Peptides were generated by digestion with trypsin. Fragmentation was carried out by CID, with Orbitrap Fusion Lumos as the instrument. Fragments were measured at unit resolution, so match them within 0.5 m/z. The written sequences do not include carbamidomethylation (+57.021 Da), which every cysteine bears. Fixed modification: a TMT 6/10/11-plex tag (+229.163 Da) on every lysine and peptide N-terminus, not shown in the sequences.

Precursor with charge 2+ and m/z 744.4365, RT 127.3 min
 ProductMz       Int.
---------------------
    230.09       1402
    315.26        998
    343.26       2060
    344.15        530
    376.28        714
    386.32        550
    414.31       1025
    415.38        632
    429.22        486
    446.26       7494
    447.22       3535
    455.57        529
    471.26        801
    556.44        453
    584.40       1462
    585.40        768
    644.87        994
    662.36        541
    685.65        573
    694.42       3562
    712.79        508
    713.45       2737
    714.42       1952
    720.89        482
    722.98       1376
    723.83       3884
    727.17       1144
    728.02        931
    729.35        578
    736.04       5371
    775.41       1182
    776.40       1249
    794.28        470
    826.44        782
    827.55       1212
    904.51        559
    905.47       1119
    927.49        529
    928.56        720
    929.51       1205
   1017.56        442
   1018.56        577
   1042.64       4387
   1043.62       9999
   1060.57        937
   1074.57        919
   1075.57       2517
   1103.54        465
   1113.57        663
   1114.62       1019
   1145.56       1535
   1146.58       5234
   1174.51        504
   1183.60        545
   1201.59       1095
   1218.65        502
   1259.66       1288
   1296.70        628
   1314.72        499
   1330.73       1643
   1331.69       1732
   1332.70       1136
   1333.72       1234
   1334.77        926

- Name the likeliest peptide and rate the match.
  #1 LAGLELTDASLR | very strong

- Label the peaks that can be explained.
  y4 at 446.26, b8 at 1042.64, b5 at 713.45, b1 at 343.26, y11 at 1145.56, b4 at 584.40, y7 at 775.41, b2 at 414.31, a1 at 315.26, y10 at 1074.57, b3 at 471.26, b6 at 826.44, b9 at 1113.57, b11-17 at 1296.70, y8 at 904.51, a2 at 386.32, b10-17 at 1183.60, y6 at 662.36, b7 at 927.49, y4-17 at 429.22, a4 at 556.44, y9 at 1017.56

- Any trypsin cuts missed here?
  No.

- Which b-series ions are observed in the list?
  b1, b2, b3, b4, b5, b6, b7, b8 and b9.

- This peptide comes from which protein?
  F-box/LRR-repeat protein 19 (FBXL19, Q6PCT2), residues 579 to 590.